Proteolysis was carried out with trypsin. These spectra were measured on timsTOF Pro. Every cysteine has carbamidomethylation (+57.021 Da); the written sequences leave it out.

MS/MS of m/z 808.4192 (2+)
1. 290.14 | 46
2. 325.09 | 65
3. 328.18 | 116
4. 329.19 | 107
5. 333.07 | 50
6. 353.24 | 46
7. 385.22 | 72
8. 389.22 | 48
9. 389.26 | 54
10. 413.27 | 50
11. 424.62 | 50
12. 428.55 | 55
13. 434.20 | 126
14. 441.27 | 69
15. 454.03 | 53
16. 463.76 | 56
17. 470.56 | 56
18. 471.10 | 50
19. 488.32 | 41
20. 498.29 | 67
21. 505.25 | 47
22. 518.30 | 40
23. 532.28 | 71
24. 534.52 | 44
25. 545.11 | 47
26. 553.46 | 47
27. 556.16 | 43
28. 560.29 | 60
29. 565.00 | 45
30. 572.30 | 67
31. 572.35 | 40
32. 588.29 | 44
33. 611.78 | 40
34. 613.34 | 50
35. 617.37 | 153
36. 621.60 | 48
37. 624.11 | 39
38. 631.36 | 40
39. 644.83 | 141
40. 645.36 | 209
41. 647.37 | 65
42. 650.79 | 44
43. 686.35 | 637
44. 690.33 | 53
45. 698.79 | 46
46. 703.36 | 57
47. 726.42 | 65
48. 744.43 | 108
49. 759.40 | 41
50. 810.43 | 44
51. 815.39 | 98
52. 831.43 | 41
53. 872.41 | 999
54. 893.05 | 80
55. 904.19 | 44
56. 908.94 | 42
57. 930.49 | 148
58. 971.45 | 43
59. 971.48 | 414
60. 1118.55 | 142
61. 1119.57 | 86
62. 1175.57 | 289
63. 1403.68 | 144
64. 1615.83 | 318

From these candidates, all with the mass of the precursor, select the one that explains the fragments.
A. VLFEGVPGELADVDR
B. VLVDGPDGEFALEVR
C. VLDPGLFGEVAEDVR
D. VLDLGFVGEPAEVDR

Candidate D.

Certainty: 99%
Fragment annotation: 290.14 [y2] | 389.22 [y3] | 686.35 [y6] | 815.39 [y7] | 872.41 [y8] | 971.48 [y9] | 1118.55 [y10] | 1175.57 [y11] | 588.29 [y11^2] | 644.83 [y12^2] | 1403.68 [y13] | 328.18 [b3] | 441.27 [b4] | 498.29 [b5] | 645.36 [b6] | 744.43 [b7] | 930.49 [b9] | 726.42 [b7-H2O] | 617.37 [a6] | 1615.83 [prec]